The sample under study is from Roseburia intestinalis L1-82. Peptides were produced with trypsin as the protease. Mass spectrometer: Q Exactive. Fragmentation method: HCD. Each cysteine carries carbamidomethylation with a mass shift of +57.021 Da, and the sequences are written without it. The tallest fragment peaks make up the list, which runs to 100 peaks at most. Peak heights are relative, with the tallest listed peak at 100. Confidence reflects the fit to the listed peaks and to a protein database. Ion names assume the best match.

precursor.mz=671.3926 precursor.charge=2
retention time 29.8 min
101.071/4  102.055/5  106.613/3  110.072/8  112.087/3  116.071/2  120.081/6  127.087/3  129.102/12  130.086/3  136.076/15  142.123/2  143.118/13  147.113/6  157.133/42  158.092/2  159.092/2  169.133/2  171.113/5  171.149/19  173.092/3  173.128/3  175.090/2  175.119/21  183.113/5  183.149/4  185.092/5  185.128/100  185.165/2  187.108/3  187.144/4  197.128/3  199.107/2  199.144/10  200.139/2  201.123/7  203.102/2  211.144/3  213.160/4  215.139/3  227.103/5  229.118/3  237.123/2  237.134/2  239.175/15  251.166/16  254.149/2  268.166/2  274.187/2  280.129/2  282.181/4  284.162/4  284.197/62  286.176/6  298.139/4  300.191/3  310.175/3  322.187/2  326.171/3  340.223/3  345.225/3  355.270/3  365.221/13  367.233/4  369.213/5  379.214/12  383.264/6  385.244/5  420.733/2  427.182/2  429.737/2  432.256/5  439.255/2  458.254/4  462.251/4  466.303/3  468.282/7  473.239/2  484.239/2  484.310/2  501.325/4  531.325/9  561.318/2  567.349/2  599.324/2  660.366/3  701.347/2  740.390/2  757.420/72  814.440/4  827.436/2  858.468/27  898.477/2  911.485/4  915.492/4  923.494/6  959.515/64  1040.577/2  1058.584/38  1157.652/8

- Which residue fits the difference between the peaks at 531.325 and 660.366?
  A gap of 129.041 fits glutamate (E), residue mass 129.043.

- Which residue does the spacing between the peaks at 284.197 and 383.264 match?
  The spacing of 99.067 matches valine (V), whose residue mass is 99.068.

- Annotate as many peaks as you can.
  175.119 y1
274.187 y2
345.225 y3
432.256 y4
531.325 y5
660.366 y6
757.420 y7
379.214 y7 2+
858.468 y8
429.737 y8 2+
959.515 y9
1058.584 y10
1157.652 y11
185.128 b2
284.197 b3
383.264 b4
484.310 b5
158.092 y1-NH3
740.390 y7-NH3
420.733 y8-H2O 2+
1040.577 y10-H2O
466.303 b5-H2O
567.349 b6-H2O
157.133 a2
355.270 a4
143.118 AV-CO internal
171.113 AV internal
171.149 VV-CO internal
173.128 VT-CO internal
183.113 VT-H2O internal
185.092 TT-H2O internal
185.165 LV-CO internal
187.108 VS internal
199.107 TP internal
199.144 VV internal
201.123 VT internal
203.102 TT internal
213.160 LV internal
227.103 PE internal
229.118 EV internal
282.181 VVT-H2O internal
300.191 VVT internal
326.171 PEV internal
484.239 PEVSA internal
102.055 imm. E
112.087 imm. R-NH3

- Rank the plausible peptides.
  ALVVTTPEVSAVR, probability 99%
Likely interfering peptide: LTVYHEQTQPLIDYYK [z=3] - y1 147.113, b2 215.139, y2 310.175, y3 473.239, y5 701.347, y6 814.440, y7 911.485